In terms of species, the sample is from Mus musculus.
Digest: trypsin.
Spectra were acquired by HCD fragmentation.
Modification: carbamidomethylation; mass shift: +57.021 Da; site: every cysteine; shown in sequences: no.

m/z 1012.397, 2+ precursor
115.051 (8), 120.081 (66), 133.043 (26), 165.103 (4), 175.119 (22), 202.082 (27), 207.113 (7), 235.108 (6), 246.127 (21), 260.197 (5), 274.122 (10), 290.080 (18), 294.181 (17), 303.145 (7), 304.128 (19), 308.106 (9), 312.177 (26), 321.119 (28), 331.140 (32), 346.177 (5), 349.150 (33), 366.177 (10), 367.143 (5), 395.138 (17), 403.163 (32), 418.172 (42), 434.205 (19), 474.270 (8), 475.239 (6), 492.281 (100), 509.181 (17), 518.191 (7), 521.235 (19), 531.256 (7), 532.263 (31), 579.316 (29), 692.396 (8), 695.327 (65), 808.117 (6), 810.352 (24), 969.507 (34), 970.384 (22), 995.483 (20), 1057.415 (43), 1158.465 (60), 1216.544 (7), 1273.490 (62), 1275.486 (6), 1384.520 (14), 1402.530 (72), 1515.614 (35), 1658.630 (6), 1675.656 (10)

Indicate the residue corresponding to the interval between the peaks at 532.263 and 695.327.
The match is tyrosine (Y): gap 163.064, residue mass 163.063.

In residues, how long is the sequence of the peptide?
Length: 16 residues.

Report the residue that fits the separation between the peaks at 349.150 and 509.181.
Gap 160.031: cysteine (C) with carbamidomethylation, residue mass 160.031.

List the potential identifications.
#1 (carb)-ASFCLEDTSCDYGYHR 0.85
#2 another sequence or form 0.15

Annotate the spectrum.
b1 115.051; immonium F 120.081; immonium C(cam) 133.043; y1 175.119; b2 202.082; int. SF-28 207.113; int. SF 235.108; int. CL-28 246.127; int. CL 274.122; int. FC 308.106; y2 312.177; b3-18 331.140; b3 349.150; int. SFC 395.138; int. CLE 403.163; y3 475.239; b4 509.181; int. CLED 518.191; y4 532.263; y5 695.327; y6 810.352; y7 970.384; y8 1057.415; y9 1158.465; y10 1273.490; y11-18 1384.520; y11 1402.530; y12 1515.614; y13-17 1658.630; y13 1675.656